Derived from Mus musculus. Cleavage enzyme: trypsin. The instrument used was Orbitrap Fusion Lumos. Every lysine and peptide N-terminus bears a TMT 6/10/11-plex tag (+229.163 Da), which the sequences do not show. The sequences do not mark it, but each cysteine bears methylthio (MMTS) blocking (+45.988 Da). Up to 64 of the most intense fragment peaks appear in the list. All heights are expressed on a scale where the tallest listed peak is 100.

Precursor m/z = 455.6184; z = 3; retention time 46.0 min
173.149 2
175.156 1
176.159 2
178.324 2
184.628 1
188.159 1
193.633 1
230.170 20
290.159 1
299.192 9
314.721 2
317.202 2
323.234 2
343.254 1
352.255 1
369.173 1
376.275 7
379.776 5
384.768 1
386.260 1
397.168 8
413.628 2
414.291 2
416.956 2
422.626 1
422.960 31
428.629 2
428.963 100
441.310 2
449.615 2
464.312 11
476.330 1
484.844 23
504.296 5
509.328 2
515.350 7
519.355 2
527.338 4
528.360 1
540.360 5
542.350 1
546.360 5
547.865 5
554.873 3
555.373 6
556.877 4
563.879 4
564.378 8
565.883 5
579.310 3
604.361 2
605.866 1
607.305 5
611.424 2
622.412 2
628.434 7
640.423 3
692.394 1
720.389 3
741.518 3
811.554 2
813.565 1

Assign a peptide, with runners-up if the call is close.
S(ph)PLLIRK
Match confidence: 95%

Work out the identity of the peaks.
intact tag at 230.170, y3-NH3^2+ at 314.721, y3^2+ at 323.234, a1 at 369.173, y1 at 376.275, y4^2+ at 379.776, b1 at 397.168, precursor-H3PO4^3+ at 422.960, precursor-H2O^3+ at 449.615, y6-NH3^2+ at 476.330, y6^2+ at 484.844, b3-H3PO4 at 509.328, y2-NH3 at 515.350, a3 at 579.310, b3 at 607.305, b4-H3PO4 at 622.412, y3-NH3 at 628.434, a4 at 692.394, b4 at 720.389, y4-NH3 at 741.518